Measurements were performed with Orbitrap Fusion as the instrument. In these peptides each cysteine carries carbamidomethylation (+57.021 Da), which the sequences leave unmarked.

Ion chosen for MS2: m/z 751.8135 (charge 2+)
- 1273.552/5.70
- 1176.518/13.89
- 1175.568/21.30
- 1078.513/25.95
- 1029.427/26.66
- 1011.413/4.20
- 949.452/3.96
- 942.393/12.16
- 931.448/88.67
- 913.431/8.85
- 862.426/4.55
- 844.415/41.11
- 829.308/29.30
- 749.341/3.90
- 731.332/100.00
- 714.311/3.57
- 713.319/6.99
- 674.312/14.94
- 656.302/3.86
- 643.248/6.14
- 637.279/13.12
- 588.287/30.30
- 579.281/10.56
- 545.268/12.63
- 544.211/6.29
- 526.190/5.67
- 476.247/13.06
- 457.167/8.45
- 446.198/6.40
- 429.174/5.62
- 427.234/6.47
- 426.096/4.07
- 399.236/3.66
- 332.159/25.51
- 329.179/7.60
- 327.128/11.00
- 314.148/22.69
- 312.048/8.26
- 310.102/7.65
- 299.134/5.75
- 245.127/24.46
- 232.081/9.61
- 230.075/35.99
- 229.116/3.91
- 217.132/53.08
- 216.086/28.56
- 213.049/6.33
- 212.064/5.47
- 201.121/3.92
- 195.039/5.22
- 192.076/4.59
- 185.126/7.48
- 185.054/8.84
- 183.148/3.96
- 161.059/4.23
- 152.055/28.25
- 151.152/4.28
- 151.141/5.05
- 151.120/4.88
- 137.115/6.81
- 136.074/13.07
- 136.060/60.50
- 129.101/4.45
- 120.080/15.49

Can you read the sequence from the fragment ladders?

The uncharged mass of the precursor at m/z 751.8135 (2+) is 1501.612 Da.

y ladder as read from the C-terminus, with water plus a proton (19.018) as the base:
y1 185.126: +166.108 = R(+10.01)
y3 329.179: +144.053 = a gap (could be G + S, in either order)
y4 476.247: +147.068 = F
y5 643.248: +167.001 = S(+79.97)
y ion 829.308: +186.060 = a gap (could be W, or A + D, or E + G, in either order)
y ion 942.393: +113.085 = L/I
y ion 1029.427: +87.034 = S
y ion 1273.552: +244.125 = a gap (could be F + P, or L/I + M, in either order)
Last y -> MH+ (whole peptide): 229.07 = a gap (could be D + N, in either order)

b series, reading in from the N-terminus, initial value a proton (1.007):
b2 230.075: +229.068 = a gap (could be D + N, in either order)
b3 327.128: +97.053 = P
b ion 674.312: +347.184 = residues left unassigned
b ion 731.332: +57.020 = G

The complement of y 1029.427 lies 147.07 from b 327.128: F
The complement of y 643.248 lies 129.05 from b 731.332: E

Result: [229.068]PFSLGES[+79.9663]F[144.053]R[+10.0083], incomplete where a mass is shown. Read L as L or I.

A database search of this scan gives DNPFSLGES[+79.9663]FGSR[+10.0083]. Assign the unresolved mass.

DN accounts for the 229.068 gap (calc. 229.070).
GS accounts for the 144.053 gap (calc. 144.053).
Peptide mass: 1501.611 Da (calculated).

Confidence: 0.99
Peak labels: 120.080 (imm(F)), 185.126 (y1), 201.121 (int SL), 212.064 (b2-H2O), 213.049 (b2-NH3), 217.132 (int PF-CO), 230.075 (b2), 245.127 (int PF), 299.134 (a3), 310.102 (b3-NH3), 314.148 (int PFS-H2O), 327.128 (b3), 329.179 (y3), 332.159 (int PFS), 446.198 (int NPFS), 457.167 (b4-NH3), 476.247 (y4), 544.211 (b5-NH3), 545.268 (y5-H3PO4), 588.287 (y11-H3PO4²⁺), 637.279 (y11²⁺), 643.248 (y5), 656.302 (b6-H2O), 674.312 (b6), 713.319 (b7-H2O), 714.311 (b7-NH3), 731.332 (b7), 829.308 (y7), 844.415 (y8-H3PO4), 931.448 (y9-H3PO4), 942.393 (y8), 1011.413 (y9-H2O), 1029.427 (y9), 1078.513 (y10-H3PO4), 1175.568 (y11-H3PO4), 1273.552 (y11)